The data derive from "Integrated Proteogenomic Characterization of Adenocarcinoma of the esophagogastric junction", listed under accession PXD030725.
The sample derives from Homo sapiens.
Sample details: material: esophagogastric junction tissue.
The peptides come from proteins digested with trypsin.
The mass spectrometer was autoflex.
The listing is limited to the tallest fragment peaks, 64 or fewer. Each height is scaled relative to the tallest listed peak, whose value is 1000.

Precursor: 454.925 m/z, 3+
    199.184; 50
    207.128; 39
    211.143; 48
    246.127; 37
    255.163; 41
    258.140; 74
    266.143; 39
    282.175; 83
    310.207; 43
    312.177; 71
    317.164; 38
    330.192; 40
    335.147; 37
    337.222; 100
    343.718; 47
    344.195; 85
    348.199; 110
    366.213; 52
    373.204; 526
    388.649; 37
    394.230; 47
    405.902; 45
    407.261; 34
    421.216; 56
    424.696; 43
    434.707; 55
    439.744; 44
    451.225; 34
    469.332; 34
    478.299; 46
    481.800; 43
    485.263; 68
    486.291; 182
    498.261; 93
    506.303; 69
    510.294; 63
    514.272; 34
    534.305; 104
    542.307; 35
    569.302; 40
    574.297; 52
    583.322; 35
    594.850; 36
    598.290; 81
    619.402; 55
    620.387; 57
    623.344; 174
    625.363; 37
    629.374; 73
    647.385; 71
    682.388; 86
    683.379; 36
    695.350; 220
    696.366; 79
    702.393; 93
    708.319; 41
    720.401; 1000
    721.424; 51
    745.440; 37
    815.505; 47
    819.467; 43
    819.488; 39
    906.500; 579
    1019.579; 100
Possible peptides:
1) FPVISVPHLPEK 0.99
Modified residues: none
Matched intensity: 57%
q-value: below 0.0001
Protein: Sorting nexin-18 (SNX18, Q96RF0)
Position in protein: 327-338
Precursor neutral mass: 1361.753 Da
Fragment assignments:
    199.184; 50 ?
    207.128; 39 ?
    211.143; 48 int LP
    246.127; 37 ?
    255.163; 41 ?
    258.140; 74 y2-18
    266.143; 39 ?
    282.175; 83 ?
    310.207; 43 ?
    312.177; 71 y5(2+)
    317.164; 38 ?
    330.192; 40 ?
    335.147; 37 ?
    337.222; 100 ?
    343.718; 47 ?
    344.195; 85 b3
    348.199; 110 int PHL
    366.213; 52 ?
    373.204; 526 y3
    388.649; 37 ?
    394.230; 47 ?
    405.902; 45 y11(3+)
    407.261; 34 ?
    421.216; 56 int SVPH
    424.696; 43 ?
    434.707; 55 ?
    439.744; 44 ?
    451.225; 34 ?
    469.332; 34 ?
    478.299; 46 ?
    481.800; 43 ?
    485.263; 68 ?
    486.291; 182 y4
    498.261; 93 ?
    506.303; 69 ?
    510.294; 63 y9(2+)
    514.272; 34 ?
    534.305; 104 ?
    542.307; 35 ?
    569.302; 40 ?
    574.297; 52 int PHLPE
    583.322; 35 ?
    594.850; 36 ?
    598.290; 81 ?
    619.402; 55 ?
    620.387; 57 ?
    623.344; 174 y5
    625.363; 37 b6-18
    629.374; 73 ?
    647.385; 71 ?
    682.388; 86 ?
    683.379; 36 ?
    695.350; 220 ?
    696.366; 79 ?
    702.393; 93 y6-18
    708.319; 41 ?
    720.401; 1000 y6
    721.424; 51 ?
    745.440; 37 ?
    815.505; 47 ?
    819.467; 43 y7
    819.488; 39 ?
    906.500; 579 y8
    1019.579; 100 y9